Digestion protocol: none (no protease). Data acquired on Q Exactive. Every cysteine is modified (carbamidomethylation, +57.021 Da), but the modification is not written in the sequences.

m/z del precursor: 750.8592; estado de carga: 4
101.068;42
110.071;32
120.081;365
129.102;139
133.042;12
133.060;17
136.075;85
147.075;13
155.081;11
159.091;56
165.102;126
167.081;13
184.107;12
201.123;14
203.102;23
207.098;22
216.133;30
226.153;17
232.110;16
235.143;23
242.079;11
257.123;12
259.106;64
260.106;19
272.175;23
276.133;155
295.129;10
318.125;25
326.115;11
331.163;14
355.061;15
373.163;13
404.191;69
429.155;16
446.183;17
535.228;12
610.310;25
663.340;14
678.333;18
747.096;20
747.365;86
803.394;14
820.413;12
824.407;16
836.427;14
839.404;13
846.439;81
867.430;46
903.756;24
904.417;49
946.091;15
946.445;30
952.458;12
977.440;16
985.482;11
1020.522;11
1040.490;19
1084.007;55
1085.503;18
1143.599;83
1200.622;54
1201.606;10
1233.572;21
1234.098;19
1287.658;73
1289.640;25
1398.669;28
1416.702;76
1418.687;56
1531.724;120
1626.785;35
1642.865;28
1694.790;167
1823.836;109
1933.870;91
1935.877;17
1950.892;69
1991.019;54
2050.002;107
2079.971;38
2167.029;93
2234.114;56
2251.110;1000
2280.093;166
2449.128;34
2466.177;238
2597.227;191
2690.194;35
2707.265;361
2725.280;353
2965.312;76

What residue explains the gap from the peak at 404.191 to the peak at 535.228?
A residue mass of 131.040, that of methionine (M), matches the observed gap of 131.037.

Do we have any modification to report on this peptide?
No reportable modification.

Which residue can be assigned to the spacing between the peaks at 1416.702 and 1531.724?
Observed difference: 115.022. Matching residue: aspartate (D). Residue mass: 115.027.

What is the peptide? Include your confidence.
FQQMWISKQEYDESGPSIVHRKCF 0.99

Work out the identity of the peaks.
110.071 imm H; 120.081 imm F; 133.042 imm C(cam); 136.075 imm Y; 155.081 int GP; 159.091 imm W; 201.123 int IS; 216.133 int SK; 232.110 int QM-CO; 257.123 int QQ; 259.106 b2-NH3; 260.106 int QM; 276.133 b2; 318.125 int MW; 326.115 y2; 404.191 b3; 446.183 int QMW; 535.228 b4; 610.310 y4; 747.365 y5; 846.439 y6; 1040.490 y17++; 1084.007 y18++; 1143.599 y9; 1200.622 y10; 1287.658 y11; 1398.669 y12-H2O; 1416.702 y12; 1531.724 y13; 1694.790 y14; 1823.836 y15; 1933.870 y16-H2O; 2079.971 y17; 2167.029 y18; 2280.093 y19; 2449.128 y20-NH3; 2466.177 y20; 2597.227 y21; 2707.265 y22-H2O; 2725.280 y22

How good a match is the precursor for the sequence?
Using the theoretical m/z of 750.8587, one obtains an error of +0.6 ppm.